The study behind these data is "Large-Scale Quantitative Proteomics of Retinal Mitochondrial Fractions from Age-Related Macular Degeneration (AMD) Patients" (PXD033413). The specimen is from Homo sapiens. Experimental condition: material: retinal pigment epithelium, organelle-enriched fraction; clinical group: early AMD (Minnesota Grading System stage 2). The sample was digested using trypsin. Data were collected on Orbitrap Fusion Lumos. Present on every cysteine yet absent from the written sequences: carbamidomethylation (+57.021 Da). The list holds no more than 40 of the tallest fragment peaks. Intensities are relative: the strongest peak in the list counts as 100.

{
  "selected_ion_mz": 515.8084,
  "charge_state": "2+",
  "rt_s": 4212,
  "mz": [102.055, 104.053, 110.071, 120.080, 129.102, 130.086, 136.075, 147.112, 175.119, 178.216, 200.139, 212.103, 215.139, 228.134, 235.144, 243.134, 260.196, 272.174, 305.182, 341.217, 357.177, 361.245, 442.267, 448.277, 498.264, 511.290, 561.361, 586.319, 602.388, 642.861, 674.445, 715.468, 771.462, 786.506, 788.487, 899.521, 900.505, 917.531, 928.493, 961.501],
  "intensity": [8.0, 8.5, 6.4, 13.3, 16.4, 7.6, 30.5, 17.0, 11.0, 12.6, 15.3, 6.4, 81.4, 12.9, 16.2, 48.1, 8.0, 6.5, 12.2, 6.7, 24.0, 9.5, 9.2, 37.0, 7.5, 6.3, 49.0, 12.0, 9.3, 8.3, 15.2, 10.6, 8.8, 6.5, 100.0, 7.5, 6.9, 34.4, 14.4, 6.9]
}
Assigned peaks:
* 147.112 = y1 +K
* 260.196 = y2 +L
* 361.245 = y3 +T
* 448.277 = y4 +S
* 561.361 = y5 +I
* 674.445 = y6 +I
* 788.487 = y7 +N
* 917.531 = y8 +E
* 243.134 = b2 +LE
* 357.177 = b3 +N
* 129.102 = y1-H2O
* 130.086 = y1-NH3
* 771.462 = y7-NH3
* 899.521 = y8-H2O
* 900.505 = y8-NH3
* 215.139 = a2
* 200.139 = int NI-CO
* 228.134 = int NI
* 341.217 = int NII
* 102.055 = Imm-E
Peptide: LENIISTLK
Reliability: likely, 70%
Next best: IENLISTLK - unlikely, 30%
Observed mass: 1029.602 Da